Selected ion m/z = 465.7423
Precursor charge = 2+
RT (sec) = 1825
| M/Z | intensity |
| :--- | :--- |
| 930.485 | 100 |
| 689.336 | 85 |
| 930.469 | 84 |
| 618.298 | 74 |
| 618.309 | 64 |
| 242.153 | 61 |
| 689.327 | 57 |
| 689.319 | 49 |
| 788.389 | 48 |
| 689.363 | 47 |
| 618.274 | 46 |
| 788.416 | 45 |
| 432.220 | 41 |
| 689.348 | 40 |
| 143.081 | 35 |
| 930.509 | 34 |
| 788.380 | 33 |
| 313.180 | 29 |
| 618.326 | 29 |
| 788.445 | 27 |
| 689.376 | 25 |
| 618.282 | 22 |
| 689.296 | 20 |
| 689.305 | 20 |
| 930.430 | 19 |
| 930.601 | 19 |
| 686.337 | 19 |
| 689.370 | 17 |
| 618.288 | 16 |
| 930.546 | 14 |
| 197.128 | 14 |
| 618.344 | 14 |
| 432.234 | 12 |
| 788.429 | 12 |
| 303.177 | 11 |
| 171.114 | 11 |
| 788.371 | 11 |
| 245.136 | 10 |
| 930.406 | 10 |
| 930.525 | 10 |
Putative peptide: AAVAWEAGR (very high)
Mass error: -2.0 ppm | Intensity explained: 31% | Order not shown by the fragments: A7-R9
Ions assigned:
ion	m/z
p	930.485
y6	689.336
y5	618.298
b3	242.153
y4	432.220
b2	143.081
y3	303.177

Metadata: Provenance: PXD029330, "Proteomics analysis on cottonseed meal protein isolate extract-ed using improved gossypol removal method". Sample organism: Gossypium hirsutum. Conditions of this sample: material: cottonseed meal protein isolate; treatment: gossypol removal (phosphoric acid in ethanol). The digestion used trypsin. Acquisition was done on TripleTOF 6600.